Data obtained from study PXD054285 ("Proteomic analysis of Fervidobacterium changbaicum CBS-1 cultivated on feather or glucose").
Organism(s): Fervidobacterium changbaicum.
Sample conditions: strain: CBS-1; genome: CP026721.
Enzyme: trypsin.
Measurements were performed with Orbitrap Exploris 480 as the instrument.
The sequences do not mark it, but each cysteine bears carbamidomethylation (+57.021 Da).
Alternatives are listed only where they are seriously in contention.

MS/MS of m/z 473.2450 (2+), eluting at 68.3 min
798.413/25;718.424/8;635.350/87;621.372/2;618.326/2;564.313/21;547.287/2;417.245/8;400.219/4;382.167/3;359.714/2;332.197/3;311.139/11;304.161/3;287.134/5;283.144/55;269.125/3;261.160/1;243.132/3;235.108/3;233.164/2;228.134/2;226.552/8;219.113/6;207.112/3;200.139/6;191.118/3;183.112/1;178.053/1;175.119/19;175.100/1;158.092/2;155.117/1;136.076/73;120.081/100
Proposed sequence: FYAFLER - very high, 99%
Molecular formula: C47H64N10O11 | Monoisotopic mass: 944.4756 Da | Taxon: Fervidobacterium changbaicum | Precursor neutral mass: 944.475 Da
Assignments: 175.119 is y1 +R, 304.161 is y2 +E, 417.245 is y3 +L, 564.313 is y4 +F, 635.350 is y5 +A, 798.413 is y6 +Y, 311.139 is b2 +FY, 158.092 is y1-NH3, 287.134 is y2-NH3, 400.219 is y3-NH3, 547.287 is y4-NH3, 618.326 is y5-NH3, 283.144 is a2, 191.118 is int(AF-CO), 207.112 is int(YA-CO), 219.113 is int(AF), 233.164 is int(FL-CO), 235.108 is int(YA), 243.132 is int(LE), 261.160 is int(FL), 332.197 is int(AFL), 120.081 is Imm-F, 136.076 is Imm-Y